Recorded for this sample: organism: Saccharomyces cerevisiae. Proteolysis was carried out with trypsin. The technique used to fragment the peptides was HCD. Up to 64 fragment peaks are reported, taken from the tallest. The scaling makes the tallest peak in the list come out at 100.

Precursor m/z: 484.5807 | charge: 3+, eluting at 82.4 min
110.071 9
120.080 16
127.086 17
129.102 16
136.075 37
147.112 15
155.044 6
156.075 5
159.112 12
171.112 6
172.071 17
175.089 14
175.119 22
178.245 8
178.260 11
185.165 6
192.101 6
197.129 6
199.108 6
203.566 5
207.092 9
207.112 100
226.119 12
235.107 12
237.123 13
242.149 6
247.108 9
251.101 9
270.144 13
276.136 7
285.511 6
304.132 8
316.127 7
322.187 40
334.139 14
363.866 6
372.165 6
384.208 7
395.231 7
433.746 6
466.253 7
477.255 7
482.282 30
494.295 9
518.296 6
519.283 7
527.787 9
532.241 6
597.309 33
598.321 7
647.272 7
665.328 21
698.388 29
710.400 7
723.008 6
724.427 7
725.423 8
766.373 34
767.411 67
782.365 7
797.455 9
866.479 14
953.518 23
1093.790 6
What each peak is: y1 +R (175.12) | y4 +GLH (482.28) | y5 +D (597.31) | y6 +I (710.40) | y7 +G (767.41) | y7++ (384.21) | y8 +V (866.48) | y8++ (433.75) | y9 +S (953.52) | y9++ (477.26) | y10++ +T (527.79) | b2 +SF (235.11) | a2 (207.11) | int(GI) (171.11) | Imm-H (110.07) | Imm-F (120.08) | Imm-Y (136.08)
Possible peptides:
1. SFYTSVGIDGLHR (0.99)
Modifications: none
Formula: C65H98N18O20
Monoisotopic mass: 1450.7205 Da
Precursor error: -0.1 ppm
Intensity explained: 45%
Backbone bonds with an ion: 9 of 12
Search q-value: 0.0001
Probably mixed in: GNVGFVFTK, 2+, precursor 484.76. Ions: y1 (147.11) | b2 (172.07) | y3 (395.23) | y4 (494.30) | y6 (698.39) | y7 (797.46)